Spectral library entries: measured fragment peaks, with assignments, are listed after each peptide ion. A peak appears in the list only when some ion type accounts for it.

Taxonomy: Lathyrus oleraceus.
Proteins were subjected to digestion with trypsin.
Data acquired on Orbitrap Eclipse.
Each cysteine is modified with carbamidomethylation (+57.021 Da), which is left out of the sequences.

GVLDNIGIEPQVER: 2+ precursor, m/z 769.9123
129.101 6 a2
157.096 2 b2
175.118 4 y1
200.139 2 int NI-CO
226.118 1 int PQ
228.134 2 int NI
229.118 2 int LD
230.076 3 int DN
270.180 2 b3
285.155 2 int NIG
304.161 2 y2
343.161 7 int LDN
367.197 1 b4-H2O
385.208 2 b4
400.182 2 int DNIG
403.229 2 y3
454.229 4 int EPQV
456.245 2 int LDNI
471.256 1 a5
482.224 9 b5-NH3
499.250 4 b5
584.338 2 a6
595.308 9 b6-NH3
611.315 2 y5-NH3
612.334 5 b6
628.341 33 y5
652.330 3 b7-NH3
669.358 1 b7
739.372 2 y6-H2O
757.383 23 y6
760.903 1 parent-H2O++
761.395 1 parent-NH3++
765.412 1 b8-NH3
870.467 11 y7
909.477 1 y8-H2O
910.463 1 y8-NH3
927.488 100 y8
1040.573 15 y9
1137.584 1 y10-NH3
1154.615 11 y10
1252.617 1 y11-NH3
1269.643 10 y11
1382.729 1 y12
Probability correct: 0.99

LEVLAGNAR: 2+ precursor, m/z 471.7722
84.044 4 immonium E-H2O
86.096 43 immonium L/I
102.055 4 immonium E
157.133 10 int LA-CO
158.092 2 y1-NH3
175.119 11 y1
185.128 4 int LA
185.165 13 int VL-CO
213.160 5 int VL
215.139 67 a2
243.134 100 b2
246.156 3 y2
284.197 2 int VLA
301.176 1 y6++
324.192 3 b3-H2O
342.202 21 b3
343.173 2 y3-NH3
360.197 3 y3
400.194 4 y4-NH3
413.238 2 int EVLA
417.220 35 y4
488.257 88 y5
584.312 3 y6-NH3
601.341 90 y6
683.381 2 y7-NH3
700.409 94 y7
811.438 4 y8-H2O
829.450 17 y8
Probability correct: 0.99

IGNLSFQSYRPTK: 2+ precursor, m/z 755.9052
120.080 2 immonium F
129.102 3 y1-H2O
147.113 4 y1
171.112 6 b2
172.072 4 int GN
200.139 7 int NL-CO
216.097 2 int QS
228.134 4 int NL
257.161 4 a3
285.156 49 b3
345.213 15 y3
370.245 17 a4
372.189 5 int GNLS
398.240 6 b4
467.260 3 b5-H2O
468.246 4 b5-NH3
485.273 3 b5
501.315 10 y4
513.773 2 y8++
557.288 6 y9++
613.831 11 y10++
623.317 3 b11-H2O++
632.341 3 b6
664.378 12 y5
670.852 15 y11++
690.357 3 y12-H2O++
690.851 4 y12-NH3++
699.363 30 y12++
733.392 2 y6-H2O
746.897 10 parent-H2O++
747.391 15 parent-NH3++
751.407 40 y6
861.454 3 y7-H2O
862.440 5 y7-NH3
879.468 42 y7
1009.507 3 y8-NH3
1026.535 56 y8
1095.555 6 y9-H2O
1096.540 8 y9-NH3
1113.568 100 y9
1166.594 14 b10
1226.651 14 y10
1397.716 5 y12
Probability correct: 0.99

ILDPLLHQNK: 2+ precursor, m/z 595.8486
86.096 34 immonium L/I
101.071 5 immonium Q
129.102 20 y1-H2O
147.113 8 y1
183.149 7 int PL-CO
199.180 58 a2
211.143 5 int PL
227.175 21 b2
261.156 7 y2
266.125 7 int HQ
326.171 7 int LDP
342.202 21 b3
371.203 5 y3-H2O
372.189 6 y3-NH3
379.208 4 int LHQ
389.215 7 y3
416.737 4 y7-NH3++
425.251 72 y7++
439.254 6 b4
461.288 7 int PLLH
482.764 24 y8++
526.273 34 y4
539.307 12 y9++
589.345 7 int PLLHQ
639.357 24 y5
703.389 7 int PLLHQN
752.440 11 y6
832.465 9 y7-NH3
849.493 100 y7
947.489 9 y8-NH3
964.519 55 y8
1077.600 9 y9
Probability correct: 0.99

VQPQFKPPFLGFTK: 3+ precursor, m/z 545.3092
120.081 4 immonium F
129.102 17 y1-H2O
130.086 4 y1-NH3
147.113 5 y1
198.123 6 int QP-CO
211.108 16 b2-NH3
226.119 35 int QP
228.135 20 b2
248.161 7 y2
276.136 3 int QF
276.171 12 int FK
373.187 16 int PQF
452.251 7 y4
453.758 10 y8++
455.267 3 int PPFL
469.600 17 y12+++
501.283 7 int PQFK
517.806 2 y9++
565.334 6 y5
591.338 2 y10++
598.334 2 int PQFKP
646.365 9 y11-H2O++
646.858 9 y11-NH3++
655.369 4 y11++
659.359 4 int PPFLGF
703.896 49 y12++
712.404 5 y6
759.414 4 y13-NH3++
809.454 12 y7
888.496 7 y8-H2O
906.508 100 y8
1034.600 11 y9
1181.669 19 y10
Probability correct: 0.99